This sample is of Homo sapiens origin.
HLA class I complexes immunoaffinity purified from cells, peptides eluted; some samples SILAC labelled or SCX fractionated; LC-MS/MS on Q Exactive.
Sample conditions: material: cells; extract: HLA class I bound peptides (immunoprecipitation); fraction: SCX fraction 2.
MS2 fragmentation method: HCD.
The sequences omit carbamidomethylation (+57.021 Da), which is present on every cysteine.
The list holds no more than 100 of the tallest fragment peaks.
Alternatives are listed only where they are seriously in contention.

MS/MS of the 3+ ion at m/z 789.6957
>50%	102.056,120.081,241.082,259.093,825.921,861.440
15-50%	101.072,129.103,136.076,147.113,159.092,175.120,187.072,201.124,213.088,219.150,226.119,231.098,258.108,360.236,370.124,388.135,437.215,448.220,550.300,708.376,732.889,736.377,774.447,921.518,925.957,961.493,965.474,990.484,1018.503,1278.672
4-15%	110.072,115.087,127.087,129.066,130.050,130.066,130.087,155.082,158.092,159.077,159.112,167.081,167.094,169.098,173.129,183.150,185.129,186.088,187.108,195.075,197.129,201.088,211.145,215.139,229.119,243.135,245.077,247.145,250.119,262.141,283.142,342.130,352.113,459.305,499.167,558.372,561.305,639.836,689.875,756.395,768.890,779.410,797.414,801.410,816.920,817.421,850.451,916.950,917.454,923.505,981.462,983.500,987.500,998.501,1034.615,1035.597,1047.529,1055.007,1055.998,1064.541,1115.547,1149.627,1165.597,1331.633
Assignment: EEEEEAGESVEDIFSEVVGRK
ID confidence: 99%
Elemental formula: C99H155N25O42
Calculated monoisotopic mass: 2366.0761 Da
Precursor error: -4.6 ppm
Source protein: ATP-dependent RNA helicase DDX54 (DDX54, Q8TDD1)
Residues: 636-656
Residues whose order the peaks leave open: S9-V10, D12-I13, S15-E16, G19-R20
Peak identities: 147.113 (y(1)) | 360.236 (y(3)) | 459.305 (y(4)) | 558.372 (y(5)) | 774.447 (y(7)) | 921.518 (y(8)) | 1149.627 (y(10)) | 1278.672 (y(11)) | 639.836 (y(11)++) | 732.889 (y(13)++) | 797.414 (y(14)++) | 825.921 (y(15)++) | 861.440 (y(16)++) | 925.957 (y(17)++) | 990.484 (y(18)++) | 1055.007 (y(19)++) | 259.093 (b(2)) | 388.135 (b(3)) | 129.103 (y(1)-H2O) | 130.087 (y(1)-NH3) | 816.920 (y(15)-H2O++) | 916.950 (y(17)-H2O++) | 917.454 (y(17)-NH3++) | 241.082 (b(2)-H2O) | 370.124 (b(3)-H2O) | 499.167 (b(4)-H2O) | 102.056 (a(1)) | 231.098 (a(2)) | 101.072 (int(AG-CO)) | 129.066 (int(AG)) | 159.077 (int(GE-CO)) | 159.112 (int(SV-CO)) | 169.098 (int(SV-H2O)) | 187.072 (int(GE)) | 187.108 (int(SV)) | 201.088 (int(EA)) | 201.124 (int(VE-CO)) | 229.119 (int(VE)) | 245.077 (int(ED)) | 258.108 (int(EAG)) | 120.081 (immonium F) | 817.421 (y(15)-H2O++ 13C)